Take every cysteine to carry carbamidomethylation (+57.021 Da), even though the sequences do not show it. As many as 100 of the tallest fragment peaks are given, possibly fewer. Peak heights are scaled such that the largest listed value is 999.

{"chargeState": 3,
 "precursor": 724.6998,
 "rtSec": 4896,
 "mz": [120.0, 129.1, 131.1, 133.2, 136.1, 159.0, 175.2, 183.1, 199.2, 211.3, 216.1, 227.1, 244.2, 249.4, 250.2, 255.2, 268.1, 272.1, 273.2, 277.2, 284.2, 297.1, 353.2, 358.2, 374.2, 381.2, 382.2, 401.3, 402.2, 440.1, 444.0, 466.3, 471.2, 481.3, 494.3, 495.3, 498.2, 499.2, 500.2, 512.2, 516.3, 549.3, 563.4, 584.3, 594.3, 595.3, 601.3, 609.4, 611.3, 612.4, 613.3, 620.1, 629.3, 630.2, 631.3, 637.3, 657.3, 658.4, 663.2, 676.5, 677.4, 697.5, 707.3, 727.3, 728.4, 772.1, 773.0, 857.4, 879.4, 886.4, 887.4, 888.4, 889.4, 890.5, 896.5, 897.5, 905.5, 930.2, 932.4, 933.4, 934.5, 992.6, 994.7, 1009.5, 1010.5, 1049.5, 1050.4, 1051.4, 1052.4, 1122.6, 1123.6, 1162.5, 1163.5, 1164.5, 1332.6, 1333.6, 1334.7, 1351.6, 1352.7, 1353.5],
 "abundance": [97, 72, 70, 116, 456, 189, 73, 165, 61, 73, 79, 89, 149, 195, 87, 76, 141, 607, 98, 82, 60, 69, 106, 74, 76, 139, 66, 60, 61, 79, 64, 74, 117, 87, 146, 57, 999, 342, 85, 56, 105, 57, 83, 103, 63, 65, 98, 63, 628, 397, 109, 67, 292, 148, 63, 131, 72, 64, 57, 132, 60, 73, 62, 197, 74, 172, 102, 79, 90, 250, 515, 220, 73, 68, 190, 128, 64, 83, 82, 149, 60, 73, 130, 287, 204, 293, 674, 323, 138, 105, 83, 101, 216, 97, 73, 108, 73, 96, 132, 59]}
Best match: SAGWN(deam)IPIGLLYCDLPEPR [80%]
Measured neutral mass: 2171.078 Da
Interpreted peaks: 175.2 is y1, 272.1 is y2, 401.3 is y3, 498.2 is y4, 611.3 is y5, 886.4 is y7, 1049.5 is y8, 1162.5 is y9, 1332.6 is y11, 772.1 is y13^2, 216.1 is b3, 402.2 is b4, 727.3 is b7, 255.2 is y2-17, 481.3 is y4-17, 594.3 is y5-17, 629.3 is y10-18^2, 879.4 is b9-18, 440.1 is b9-18^2, 992.6 is b10-18, 131.1 is a2, 374.2 is a4, 136.1 is immonium Y, 499.2 is y4+i, 728.4 is b7+i

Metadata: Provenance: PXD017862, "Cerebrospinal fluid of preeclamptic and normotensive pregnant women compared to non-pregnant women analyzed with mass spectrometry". Sample from Homo sapiens. The sample: material: cerebrospinal fluid. Proteolysis was carried out with trypsin. Instrument used: Orbitrap Fusion Lumos. Fragmentation used: HCD. Fragment masses are of low resolution, good to about 0.5 m/z.